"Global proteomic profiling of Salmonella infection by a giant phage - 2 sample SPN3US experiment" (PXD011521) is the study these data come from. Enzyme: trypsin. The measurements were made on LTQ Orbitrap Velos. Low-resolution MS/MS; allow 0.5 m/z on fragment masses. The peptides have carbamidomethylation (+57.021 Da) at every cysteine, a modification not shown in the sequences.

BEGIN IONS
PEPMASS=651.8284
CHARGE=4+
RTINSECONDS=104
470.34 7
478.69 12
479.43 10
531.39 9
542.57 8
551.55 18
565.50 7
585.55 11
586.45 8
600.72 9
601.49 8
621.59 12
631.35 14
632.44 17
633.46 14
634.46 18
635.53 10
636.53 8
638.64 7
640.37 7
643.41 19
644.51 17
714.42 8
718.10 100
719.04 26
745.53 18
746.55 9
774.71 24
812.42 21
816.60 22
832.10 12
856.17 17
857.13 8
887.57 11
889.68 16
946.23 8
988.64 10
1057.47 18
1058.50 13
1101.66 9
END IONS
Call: GLLTEAELDDIFSVQNLMHPAYK (99%)
Molecular formula: C117H182N28O37S; Intensity explained: 44%; Bond coverage: 8 of 22; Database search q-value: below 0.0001; Neutral mass: 2603.284 Da; Order not fixed by the main ion series: G1-L2, L3-A6, D10-I11, F12-V14, N16-K23
Explained peaks:
- y9++, 551.55
- b6, 585.55
- y16+++, 631.35
- b7, 714.42
- y12++, 718.10
- y13++ or y20+++, 774.71
- y21+++, 812.42
- b15++, 816.60
- y14++, 832.10
- y15++, 889.68
- y16++, 946.23
- y9, 1101.66